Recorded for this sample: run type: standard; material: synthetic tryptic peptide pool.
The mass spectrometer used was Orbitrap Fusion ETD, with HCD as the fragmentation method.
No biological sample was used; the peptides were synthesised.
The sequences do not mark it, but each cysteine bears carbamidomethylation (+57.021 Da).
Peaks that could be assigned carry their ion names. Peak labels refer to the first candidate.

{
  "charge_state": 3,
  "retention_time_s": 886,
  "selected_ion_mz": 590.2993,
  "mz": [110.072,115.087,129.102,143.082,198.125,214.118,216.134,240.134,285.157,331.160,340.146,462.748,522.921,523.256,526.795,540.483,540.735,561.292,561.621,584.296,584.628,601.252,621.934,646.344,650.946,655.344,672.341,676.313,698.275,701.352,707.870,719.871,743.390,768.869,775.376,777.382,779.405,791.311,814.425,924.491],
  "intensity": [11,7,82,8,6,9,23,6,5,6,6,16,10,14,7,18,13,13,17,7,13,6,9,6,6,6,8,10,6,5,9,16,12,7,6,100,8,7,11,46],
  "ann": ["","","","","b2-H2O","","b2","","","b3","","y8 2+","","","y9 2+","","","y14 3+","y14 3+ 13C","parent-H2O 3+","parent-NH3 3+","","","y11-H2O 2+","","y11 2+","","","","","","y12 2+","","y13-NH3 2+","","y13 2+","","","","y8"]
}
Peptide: SKDEEQKPQQRPDLA (confidence 0.90)
Chemical formula: C73H121N23O28; Calculated monoisotopic mass: 1767.8751 Da; Bond coverage: 6 of 14; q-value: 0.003; Observed mass: 1767.876 Da; Termini: one end was not made by the enzyme; Order taken from the database: E5-Q6, P8-A15